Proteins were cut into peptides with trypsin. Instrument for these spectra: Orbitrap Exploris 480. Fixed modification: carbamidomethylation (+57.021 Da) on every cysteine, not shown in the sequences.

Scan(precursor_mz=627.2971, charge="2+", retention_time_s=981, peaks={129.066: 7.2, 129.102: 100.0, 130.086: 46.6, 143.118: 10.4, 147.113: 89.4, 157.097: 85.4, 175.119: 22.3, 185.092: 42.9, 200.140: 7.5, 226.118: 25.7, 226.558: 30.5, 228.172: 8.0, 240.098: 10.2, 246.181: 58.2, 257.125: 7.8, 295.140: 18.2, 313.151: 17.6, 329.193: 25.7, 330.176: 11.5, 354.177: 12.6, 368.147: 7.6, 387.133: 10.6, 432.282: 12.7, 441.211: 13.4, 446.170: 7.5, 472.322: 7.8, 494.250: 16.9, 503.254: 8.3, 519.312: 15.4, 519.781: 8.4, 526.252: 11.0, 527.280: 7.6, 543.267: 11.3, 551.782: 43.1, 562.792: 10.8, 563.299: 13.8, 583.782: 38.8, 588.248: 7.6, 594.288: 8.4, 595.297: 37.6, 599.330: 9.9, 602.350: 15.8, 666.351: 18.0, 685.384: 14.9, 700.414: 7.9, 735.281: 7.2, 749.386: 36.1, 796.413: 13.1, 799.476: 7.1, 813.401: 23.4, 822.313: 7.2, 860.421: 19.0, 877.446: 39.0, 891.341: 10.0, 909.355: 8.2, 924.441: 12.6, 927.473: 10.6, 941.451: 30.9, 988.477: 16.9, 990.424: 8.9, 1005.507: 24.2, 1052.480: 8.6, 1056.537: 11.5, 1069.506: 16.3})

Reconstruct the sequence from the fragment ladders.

The precursor, m/z 627.2971 with charge state 2+, has neutral mass 1252.580 Da.

Here is the y series, read from the C-terminus and starting from water plus a proton (19.018):
y1 147.113: +128.095 = K
y2 246.181: +99.068 = V
y4 432.282: +186.101 = possibly S + V
y5 519.312: +87.030 = S
y6 666.351: +147.039 = M(+15.99)
y8 941.451: +275.100 = possibly M(+15.99) + Q
y9 1069.506: +128.055 = Q
From: last y ion; to: whole peptide (MH+); difference: 184.08 = possibly P + S

We read the b series from the N-terminus, starting from a proton (1.007):
b2 185.092: +184.085 = possibly P + S
b3 313.151: +128.059 = Q
b4 441.211: +128.060 = Q
b5 588.248: +147.037 = M(+15.99)
b6 735.281: +147.033 = M(+15.99)
b7 822.313: +87.032 = S
b8 909.355: +87.042 = S
End of the b ladder to MH+ - H2O: 326.22 = a gap, left open

Joining the ladders at b 909.355 and y 246.181: 99.06 = V

Partial sequence: [184.085 Da]QQM(+15.99)M(+15.99)SSVVK.

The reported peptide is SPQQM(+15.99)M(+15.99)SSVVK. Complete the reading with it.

The gap of 184.085 is SP, calculated 184.085.
Peptide mass: 1252.579 Da (calculated).

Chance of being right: 99%
Matched peaks: y(1) at 147.113, y(2) at 246.181, y(4) at 432.282, y(5) at 519.312, y(6) at 666.351, y(8) at 941.451, y(9) at 1069.506, y(10)^2 at 583.782, b(2) at 185.092, b(3) at 313.151, b(4) at 441.211, b(5) at 588.248, b(6) at 735.281, b(7) at 822.313, b(8) at 909.355, y(1)-H2O at 129.102, y(1)-NH3 at 130.086, y(2)-H2O at 228.172, y(6)-CH4SO at 602.350, y(7)-CH4SO at 749.386, y(8)-CH4SO at 877.446, y(9)-CH4SO at 1005.507, y(9)-NH3 at 1052.480, y(9)-H2O^2 at 526.252, y(10)-CH4SO^2 at 551.782, b(3)-H2O at 295.140, b(8)-H2O at 891.341, a(2) at 157.097, p-CH4SO^2 at 595.297, PQ internal at 226.118, QQ internal at 257.125, PQQ internal at 354.177